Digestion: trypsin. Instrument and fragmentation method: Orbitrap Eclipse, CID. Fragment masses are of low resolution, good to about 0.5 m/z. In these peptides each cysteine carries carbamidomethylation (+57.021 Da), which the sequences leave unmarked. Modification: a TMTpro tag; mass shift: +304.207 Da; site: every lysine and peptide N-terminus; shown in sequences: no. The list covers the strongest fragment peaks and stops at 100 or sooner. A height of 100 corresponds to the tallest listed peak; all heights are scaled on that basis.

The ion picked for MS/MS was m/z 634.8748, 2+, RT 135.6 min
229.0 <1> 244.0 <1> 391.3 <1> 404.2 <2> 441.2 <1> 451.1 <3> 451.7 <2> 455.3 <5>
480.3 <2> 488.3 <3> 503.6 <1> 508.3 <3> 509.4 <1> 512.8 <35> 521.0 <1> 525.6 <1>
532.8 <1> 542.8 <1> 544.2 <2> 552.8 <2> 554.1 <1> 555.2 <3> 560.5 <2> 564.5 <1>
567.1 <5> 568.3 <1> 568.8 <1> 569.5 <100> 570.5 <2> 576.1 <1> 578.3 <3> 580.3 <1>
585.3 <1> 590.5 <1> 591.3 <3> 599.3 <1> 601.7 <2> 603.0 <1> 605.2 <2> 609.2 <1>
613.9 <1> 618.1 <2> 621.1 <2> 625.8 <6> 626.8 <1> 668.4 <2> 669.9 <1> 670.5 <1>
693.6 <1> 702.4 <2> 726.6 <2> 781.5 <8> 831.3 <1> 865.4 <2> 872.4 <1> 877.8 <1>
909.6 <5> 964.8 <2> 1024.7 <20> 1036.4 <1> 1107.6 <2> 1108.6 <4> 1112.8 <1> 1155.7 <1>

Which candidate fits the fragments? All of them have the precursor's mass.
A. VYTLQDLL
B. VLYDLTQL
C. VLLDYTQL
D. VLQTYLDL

A (VYTLQDLL).

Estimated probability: 0.99
Assigned peaks: 404.2 b1, 488.3 y4, 625.8 precursor-H2O²⁺, 781.5 b4, 909.6 b5, 1024.7 b6